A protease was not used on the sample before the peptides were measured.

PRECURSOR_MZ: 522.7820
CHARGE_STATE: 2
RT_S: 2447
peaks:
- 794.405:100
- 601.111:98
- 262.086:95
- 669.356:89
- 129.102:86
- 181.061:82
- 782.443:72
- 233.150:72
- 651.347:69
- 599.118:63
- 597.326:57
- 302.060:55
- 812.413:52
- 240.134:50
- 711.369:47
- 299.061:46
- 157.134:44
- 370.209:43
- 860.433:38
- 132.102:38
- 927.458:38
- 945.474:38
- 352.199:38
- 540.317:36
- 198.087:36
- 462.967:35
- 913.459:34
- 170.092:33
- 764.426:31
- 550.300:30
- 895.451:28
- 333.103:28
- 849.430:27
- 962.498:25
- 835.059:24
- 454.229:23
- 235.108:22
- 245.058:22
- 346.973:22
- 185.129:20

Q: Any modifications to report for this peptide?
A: No, there is none to report.

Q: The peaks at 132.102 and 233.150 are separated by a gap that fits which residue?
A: That is a gap of 101.048, so it matches threonine (T) (residue mass 101.048).

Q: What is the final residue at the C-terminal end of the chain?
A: L/I (leucine or isoleucine).

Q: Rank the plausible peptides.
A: KEPEINTTL
Probability correct: 0.99

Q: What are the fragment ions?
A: 132.102: y(1), 233.150: y(2), 240.134: b(2)-H2O, 454.229: PEIN internal, 597.326: b(5), 711.369: b(6), 794.405: b(7)-H2O, 812.413: b(7), 895.451: b(8)-H2O, 913.459: b(8)
Probably mixed in: NM[Oxidation]LEAVHTI, charge 2, m/z 522.26; its peaks: 262.086: b(2), 370.209: y(3), 540.317: y(5), 669.356: y(6), 782.443: y(7)